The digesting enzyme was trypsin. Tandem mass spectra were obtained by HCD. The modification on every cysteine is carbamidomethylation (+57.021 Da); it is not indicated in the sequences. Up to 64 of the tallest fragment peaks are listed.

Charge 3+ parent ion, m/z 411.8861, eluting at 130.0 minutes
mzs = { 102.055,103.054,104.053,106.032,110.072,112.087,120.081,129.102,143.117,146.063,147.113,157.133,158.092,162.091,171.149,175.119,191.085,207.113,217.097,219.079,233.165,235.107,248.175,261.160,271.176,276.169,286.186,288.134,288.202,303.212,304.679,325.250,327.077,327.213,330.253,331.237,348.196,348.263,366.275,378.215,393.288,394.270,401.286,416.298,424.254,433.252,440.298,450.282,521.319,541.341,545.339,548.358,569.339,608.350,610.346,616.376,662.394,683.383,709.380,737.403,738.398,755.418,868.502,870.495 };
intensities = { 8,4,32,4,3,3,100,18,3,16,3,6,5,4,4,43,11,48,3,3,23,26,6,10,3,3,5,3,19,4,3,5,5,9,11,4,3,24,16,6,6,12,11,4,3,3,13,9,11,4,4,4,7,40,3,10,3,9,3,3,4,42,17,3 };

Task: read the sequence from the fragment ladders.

Precursor m/z = 411.8861, charge = 3+, neutral mass = 1232.636 Da.

The y ions, taken from the C-terminus, build up from water plus a proton (19.018):
y1 175.119: +156.101 = R
y2 303.212: +128.093 = K
y3 450.282: +147.070 = F
y4 521.319: +71.037 = A
y5 608.350: +87.031 = S
y6 755.418: +147.068 = F
y7 868.502: +113.084 = L/I
The gap from the last y ion to the whole peptide (MH+) is 365.14, which corresponds to a stretch that the mass alone does not identify

That gives (365.14 Da)LFSAFKR; these steps do not settle the rest. I and L are not distinguished.

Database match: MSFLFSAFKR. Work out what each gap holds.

- MSF: calculated 365.141, observed 365.14
Total: 1232.638 Da calculated, 1232.636 Da from the precursor.

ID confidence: 99%
Fragment ions: 104.053 immonium M, 112.087 immonium R-NH3, 120.081 immonium F, 158.092 y1-NH3+, 175.119 y1+, 191.085 a2+, 207.113 SF-CO internal, 217.097 SF-H2O internal, 219.079 b2+, 235.107 SF internal, 248.175 FK-CO internal, 261.160 y4++, 276.169 FK internal, 286.186 y2-NH3+, 303.212 y2+, 304.679 y5++, 378.215 y6++, 433.252 y3-NH3+, 450.282 y3+, 521.319 y4+, 608.350 y5+, 737.403 y6-H2O+, 738.398 y6-NH3+, 755.418 y6+, 868.502 y7+